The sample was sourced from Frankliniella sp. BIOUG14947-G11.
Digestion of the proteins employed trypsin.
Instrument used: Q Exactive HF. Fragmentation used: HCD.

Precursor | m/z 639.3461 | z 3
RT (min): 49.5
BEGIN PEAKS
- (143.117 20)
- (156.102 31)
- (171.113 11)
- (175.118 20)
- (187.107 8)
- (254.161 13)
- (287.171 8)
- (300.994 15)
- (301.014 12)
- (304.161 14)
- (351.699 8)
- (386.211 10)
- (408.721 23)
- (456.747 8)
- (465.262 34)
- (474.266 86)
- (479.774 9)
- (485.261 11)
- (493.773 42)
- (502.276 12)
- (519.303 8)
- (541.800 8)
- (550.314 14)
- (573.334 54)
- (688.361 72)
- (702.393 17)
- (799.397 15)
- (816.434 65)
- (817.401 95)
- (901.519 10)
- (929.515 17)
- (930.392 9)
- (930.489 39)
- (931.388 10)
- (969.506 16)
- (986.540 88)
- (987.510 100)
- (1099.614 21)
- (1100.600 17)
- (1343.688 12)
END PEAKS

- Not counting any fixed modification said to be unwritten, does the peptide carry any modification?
  Yes, list lactylation on K5.

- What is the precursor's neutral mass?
  1915.016 Da; that is (m/z − 1.00728) times 3.

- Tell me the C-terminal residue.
  Arginine, written R.

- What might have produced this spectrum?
  RPFTK(+72.02)NLGLEDVGIER, 90%

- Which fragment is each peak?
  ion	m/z
int LG-28	143.117
int LG	171.113
y1	175.118
b2	254.161
y5(2+)	287.171
y2	304.161
b5(2+)	351.699
b6(2+)	408.721
b7-17(2+)	456.747
b7(2+)	465.262
y4	474.266
b8-17(2+)	485.261
b8(2+)	493.773
b4	502.276
b9-17(2+)	541.800
b9(2+)	550.314
y5	573.334
y6	688.361
b5	702.393
b6	816.434
y7	817.401
a7	901.519
b7	929.515
y8	930.489
b8-17	969.506
b8	986.540
y9	987.510
b9	1099.614
y10	1100.600
b11	1343.688

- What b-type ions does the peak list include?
  b2, b4, b5, b6, b7, b8, b9 and b11.

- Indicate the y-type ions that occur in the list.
  y1, y2, y4, y5, y6, y7, y8, y9 and y10.

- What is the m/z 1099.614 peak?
  m/z 1099.614 represents b9, namely the first 9 residues (RPFTKNLGL), charge 1+.

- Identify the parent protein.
  Dihydrolipoyl dehydrogenase (LOC113213499, A0A9C6WWR8, Frankliniella occidentalis), residues 315 to 330; it is shared, with other genes numbering 1.